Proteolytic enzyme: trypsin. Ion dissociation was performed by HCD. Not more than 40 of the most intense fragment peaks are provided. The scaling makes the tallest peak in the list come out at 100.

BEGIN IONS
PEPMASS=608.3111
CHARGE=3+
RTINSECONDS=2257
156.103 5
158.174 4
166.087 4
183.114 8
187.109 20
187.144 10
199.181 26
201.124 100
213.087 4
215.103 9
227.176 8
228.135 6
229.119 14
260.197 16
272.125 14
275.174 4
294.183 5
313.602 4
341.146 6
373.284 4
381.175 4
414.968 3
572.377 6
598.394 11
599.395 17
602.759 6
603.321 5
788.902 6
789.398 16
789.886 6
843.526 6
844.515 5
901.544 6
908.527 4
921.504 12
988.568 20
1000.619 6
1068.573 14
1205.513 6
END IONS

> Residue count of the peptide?
15 amino acid residues.

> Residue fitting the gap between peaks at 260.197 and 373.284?
The residue mass of leucine or isoleucine (L/I) is 113.084, which matches the gap of 113.087.

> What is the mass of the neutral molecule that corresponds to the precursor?
Mass (neutral) 1821.911 Da, computed as (m/z − 1.00728) × 3.

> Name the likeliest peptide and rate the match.
DLQNFHFSFDQAIIK
Confidence: very high, 99%

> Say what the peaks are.
187.144 -> y3++ | 199.181 -> internal-II-CO | 201.124 -> a2+ | 227.176 -> internal-II | 229.119 -> b2+ | 260.197 -> y2+ | 373.284 -> y3+ | 572.377 -> y5+ | 603.321 -> y10++ | 788.902 -> y13-H2O++ | 789.398 -> y13-NH3++ | 921.504 -> y8+ | 1068.573 -> y9+

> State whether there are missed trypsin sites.
Zero.